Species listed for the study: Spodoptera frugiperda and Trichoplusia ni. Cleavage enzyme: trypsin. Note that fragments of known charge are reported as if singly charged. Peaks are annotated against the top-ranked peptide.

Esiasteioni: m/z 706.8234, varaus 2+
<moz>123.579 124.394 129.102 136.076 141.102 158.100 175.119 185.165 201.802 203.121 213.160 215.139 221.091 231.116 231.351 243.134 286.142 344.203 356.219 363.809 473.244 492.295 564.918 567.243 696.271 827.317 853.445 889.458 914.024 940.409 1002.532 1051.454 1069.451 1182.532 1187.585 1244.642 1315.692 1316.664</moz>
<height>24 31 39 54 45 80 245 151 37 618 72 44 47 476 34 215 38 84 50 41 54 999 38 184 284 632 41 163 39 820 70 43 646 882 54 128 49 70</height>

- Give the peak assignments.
  175.12: y1, 185.17: int(VL-CO), 203.12: a2, 213.16: int(VL), 215.14: int(LE-CO), 231.12: b2, 243.13: int(LE), 344.20: b3, 356.22: int(LEL), 473.24: b4, 567.24: y4, 827.32: y6, 940.41: y7, 1069.45: y8, 1182.53: y9

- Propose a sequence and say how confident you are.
  MVLELMEMTC[Carbamidomethyl]R
Match probability: 0.99

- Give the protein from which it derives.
  Protein lingerer isoform X1 (LOC118279234, A0A9R0DW11, Spodoptera frugiperda), residues 66 to 76; it is shared, with other genes numbering 2.